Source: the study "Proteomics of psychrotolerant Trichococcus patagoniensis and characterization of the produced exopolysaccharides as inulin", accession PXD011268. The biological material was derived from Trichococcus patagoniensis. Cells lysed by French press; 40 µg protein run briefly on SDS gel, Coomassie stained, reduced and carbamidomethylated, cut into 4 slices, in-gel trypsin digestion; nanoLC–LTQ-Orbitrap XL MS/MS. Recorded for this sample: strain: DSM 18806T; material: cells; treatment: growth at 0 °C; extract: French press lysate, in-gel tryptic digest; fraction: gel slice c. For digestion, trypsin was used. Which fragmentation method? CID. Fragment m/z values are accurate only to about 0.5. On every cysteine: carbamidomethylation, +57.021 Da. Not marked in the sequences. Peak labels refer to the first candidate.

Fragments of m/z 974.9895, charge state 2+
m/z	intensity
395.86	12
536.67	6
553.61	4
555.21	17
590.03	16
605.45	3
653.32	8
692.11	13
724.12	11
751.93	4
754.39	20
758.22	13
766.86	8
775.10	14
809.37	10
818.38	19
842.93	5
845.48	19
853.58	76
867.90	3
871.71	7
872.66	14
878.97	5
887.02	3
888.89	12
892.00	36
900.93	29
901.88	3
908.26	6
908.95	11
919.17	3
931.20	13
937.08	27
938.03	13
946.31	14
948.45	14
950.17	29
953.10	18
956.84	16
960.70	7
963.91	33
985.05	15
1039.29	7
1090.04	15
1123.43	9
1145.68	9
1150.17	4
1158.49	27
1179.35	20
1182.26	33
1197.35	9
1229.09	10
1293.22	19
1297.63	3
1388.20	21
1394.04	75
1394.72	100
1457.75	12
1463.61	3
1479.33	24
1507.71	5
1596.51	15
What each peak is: {"653.32": "y5", "1182.26": "y10", "1297.63": "y11 +D", "1394.72": "y12 +P", "1507.71": "y13 +L", "754.39": "y13^2", "818.38": "y14^2 +Q", "853.58": "y15^2 +A", "555.21": "b5", "1197.35": "b11"}
Peptide call: EIAQLPDPIGYVEEM[+15.9949]TK (99%)
Modified residues: oxidation on M15
Intensity explained: 28%
Bonds covered: 8 of 16
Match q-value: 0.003
Protein match: Gamma-glutamyl phosphate reductase (proA, A0A2T5IFT1)
Protein positions: 85-101
Organism: Trichococcus patagoniensis
Observed mass: 1947.964 Da